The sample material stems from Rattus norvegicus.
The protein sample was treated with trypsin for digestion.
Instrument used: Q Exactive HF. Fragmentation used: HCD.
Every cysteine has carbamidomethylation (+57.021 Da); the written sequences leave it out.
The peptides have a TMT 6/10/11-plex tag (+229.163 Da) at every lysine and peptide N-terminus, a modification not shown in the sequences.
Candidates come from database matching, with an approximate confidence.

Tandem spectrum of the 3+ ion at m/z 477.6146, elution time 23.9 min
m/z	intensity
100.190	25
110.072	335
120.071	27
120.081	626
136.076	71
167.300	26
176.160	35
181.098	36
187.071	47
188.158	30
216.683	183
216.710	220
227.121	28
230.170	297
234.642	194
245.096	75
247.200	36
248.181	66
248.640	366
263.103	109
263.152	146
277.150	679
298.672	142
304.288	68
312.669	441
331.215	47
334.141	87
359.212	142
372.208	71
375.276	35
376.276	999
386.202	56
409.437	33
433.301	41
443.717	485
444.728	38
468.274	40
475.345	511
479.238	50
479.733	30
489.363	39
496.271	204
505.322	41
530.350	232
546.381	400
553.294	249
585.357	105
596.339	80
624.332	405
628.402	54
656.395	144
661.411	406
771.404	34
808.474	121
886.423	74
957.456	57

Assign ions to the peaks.
110.072: immonium H; 120.081: immonium F; 230.170: tag ion; 248.640: b2++; 277.150: b3++; 312.669: b4++; 331.215: a1+; 359.212: b1+; 376.276: y1+; 386.202: b5++; 475.345: y2+; 496.271: b2+; 546.381: y3+; 553.294: b3+; 596.339: a4+; 624.332: b4+; 771.404: b5+

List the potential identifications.
EHGAFNAVK, probable

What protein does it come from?
C-1-tetrahydrofolate synthase, cytoplasmic (Mthfd1-ps1, A0ABK0LNE5), residues 768 to 776.

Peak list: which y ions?
y1, y2 and y3.